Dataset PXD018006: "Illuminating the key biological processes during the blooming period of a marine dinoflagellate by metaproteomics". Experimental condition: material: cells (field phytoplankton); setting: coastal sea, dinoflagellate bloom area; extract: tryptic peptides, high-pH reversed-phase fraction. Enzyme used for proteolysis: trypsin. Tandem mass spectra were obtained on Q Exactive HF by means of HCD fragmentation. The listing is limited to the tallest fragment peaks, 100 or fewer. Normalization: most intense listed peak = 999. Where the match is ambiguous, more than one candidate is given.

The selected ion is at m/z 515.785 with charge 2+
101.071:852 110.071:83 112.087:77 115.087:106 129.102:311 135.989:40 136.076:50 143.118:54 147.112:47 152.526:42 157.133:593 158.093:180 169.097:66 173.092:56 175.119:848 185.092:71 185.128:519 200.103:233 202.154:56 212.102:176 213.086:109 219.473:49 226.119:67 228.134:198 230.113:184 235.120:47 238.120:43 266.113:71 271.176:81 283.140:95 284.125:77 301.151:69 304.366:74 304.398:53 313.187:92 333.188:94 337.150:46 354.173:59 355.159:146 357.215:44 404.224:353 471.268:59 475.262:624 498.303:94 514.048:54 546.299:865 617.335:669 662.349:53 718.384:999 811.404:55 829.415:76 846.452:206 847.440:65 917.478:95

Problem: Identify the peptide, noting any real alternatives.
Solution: LAQTAAAASAR
Confidence: 99%

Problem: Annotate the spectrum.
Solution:
ion	m/z
imm Q	101.071
imm R-NH3	112.087
a2	157.133
y1-NH3	158.093
internal-TA	173.092
y1	175.119
b2	185.128
internal-AQ	200.103
internal-QT-H2O	212.102
internal-QT	230.113
internal-AQT-H2O	283.140
internal-AQT	301.151
b3	313.187
y3	333.188
y4	404.224
y5	475.262
y6	546.299
y7	617.335
y8	718.384
y9-NH3	829.415
y10	917.478

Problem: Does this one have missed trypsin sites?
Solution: None present.

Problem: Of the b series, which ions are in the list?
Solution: b2 and b3.

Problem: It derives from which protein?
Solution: Uncharacterized protein (PCOR1329_LOCUS52341, A0ABN9UWX4, Prorocentrum cordatum), residues 1473 to 1483.